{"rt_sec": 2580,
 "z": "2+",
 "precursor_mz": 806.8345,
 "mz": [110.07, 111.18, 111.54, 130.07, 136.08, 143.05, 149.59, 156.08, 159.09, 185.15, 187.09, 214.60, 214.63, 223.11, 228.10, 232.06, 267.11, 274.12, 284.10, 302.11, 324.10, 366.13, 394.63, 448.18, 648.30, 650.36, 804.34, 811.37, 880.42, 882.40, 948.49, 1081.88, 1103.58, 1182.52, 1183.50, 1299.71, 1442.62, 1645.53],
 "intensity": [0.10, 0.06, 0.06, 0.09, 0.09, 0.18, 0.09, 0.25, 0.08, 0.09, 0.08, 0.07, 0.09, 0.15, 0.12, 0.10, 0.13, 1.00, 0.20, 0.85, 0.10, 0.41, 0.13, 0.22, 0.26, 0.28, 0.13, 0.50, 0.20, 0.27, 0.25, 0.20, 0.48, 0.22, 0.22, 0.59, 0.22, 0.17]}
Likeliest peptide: DWEGNEAYSLYEH, 99%
Elemental formula: C72H93N17O26
Precursor mass error: +4.1 ppm
Intensity explained: 48%
From protein: Angiopoietin-2 (ANGPT2, O15123)
Residues: 377-389
Species: Homo sapiens
Stretches of unproven order: D1-W2, G4-E6, S9-L10, Y11-E12
Matched peaks: 110.07 (immonium H), 136.08 (immonium Y), 156.08 (y1), 159.09 (immonium W), 267.11 (y2-H2O), 274.12 (a2), 284.10 (b2-H2O), 302.11 (b2), 448.18 (y3), 648.30 (y5), 811.37 (y6), 882.40 (y7), 1182.52 (y10)

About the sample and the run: Sample origin: Homo sapiens. Fragment ions were generated by HCD.